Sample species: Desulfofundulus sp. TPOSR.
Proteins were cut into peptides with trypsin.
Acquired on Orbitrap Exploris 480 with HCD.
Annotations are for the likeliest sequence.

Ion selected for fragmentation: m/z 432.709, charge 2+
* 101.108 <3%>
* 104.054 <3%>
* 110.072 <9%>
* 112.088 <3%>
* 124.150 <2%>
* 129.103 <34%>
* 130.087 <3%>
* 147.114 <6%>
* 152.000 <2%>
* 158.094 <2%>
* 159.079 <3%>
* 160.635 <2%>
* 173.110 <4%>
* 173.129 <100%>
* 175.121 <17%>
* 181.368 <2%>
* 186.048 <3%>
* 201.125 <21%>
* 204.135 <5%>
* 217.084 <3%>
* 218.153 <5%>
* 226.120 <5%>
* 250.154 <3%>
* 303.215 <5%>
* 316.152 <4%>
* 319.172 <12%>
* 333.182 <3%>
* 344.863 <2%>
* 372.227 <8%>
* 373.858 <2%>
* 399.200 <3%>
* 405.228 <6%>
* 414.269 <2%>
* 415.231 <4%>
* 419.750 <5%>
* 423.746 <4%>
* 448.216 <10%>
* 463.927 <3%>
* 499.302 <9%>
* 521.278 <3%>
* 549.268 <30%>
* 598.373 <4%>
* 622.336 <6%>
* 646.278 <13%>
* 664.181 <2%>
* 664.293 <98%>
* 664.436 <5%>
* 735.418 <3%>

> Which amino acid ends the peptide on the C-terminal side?
Arginine, R.

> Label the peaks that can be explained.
{"y1 +R": 175.121, "y3 +GS": 319.172, "y4 +E": 448.216, "y5 +T": 549.268, "y6 +D": 664.293, "b2 +SL": 201.125, "b3 +D": 316.152, "y1-NH3": 158.094, "y6-H2O": 646.278, "a2": 173.129, "DT internal": 217.084, "R-NH3 immonium": 112.088}

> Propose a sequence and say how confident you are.
SLDTEGSR - almost certain

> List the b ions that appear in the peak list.
b2 and b3.

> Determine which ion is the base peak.
m/z 173.129, ion a2, the first 2 residues (SL), charge 1+, minus CO.

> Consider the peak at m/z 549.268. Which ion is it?
The peak at m/z 549.268 is assigned to y5, which represents the last 5 residues (TEGSR), charge 1+.